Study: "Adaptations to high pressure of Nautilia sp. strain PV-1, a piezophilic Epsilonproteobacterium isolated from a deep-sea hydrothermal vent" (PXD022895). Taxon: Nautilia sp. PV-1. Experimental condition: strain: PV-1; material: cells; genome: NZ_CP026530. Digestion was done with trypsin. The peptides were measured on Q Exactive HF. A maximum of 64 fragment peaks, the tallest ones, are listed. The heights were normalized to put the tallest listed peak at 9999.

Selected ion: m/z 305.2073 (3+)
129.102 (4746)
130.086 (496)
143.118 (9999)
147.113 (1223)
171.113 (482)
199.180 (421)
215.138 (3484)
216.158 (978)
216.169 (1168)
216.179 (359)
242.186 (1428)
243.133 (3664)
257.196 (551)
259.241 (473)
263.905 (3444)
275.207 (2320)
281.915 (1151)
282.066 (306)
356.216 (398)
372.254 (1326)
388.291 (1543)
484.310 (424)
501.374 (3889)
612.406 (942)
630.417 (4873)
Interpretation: GLIELLKK
How sure: 0.99
Elemental formula: C43H80N10O11; Theoretical neutral mass: 912.6008 Da; Precursor mass error: -0.8 ppm; Explained intensity: 83%; Bond coverage: 6 of 7; Precursor neutral mass: 912.600 Da; Stretches of unproven order: G1-L2
Peaks accounted for: y1-H2O+ at 129.10, y1-NH3+ at 130.09, a2+ at 143.12, y1+ at 147.11, b2+ at 171.11, IE-CO internal at 215.14, LK internal at 242.19, IE internal at 243.13, y2-H2O+ at 257.20, y2+ at 275.21, LIE internal at 356.22, y6++ at 372.25, y3+ at 388.29, ELLK internal at 484.31, y4+ at 501.37, y5-H2O+ at 612.41, y5+ at 630.42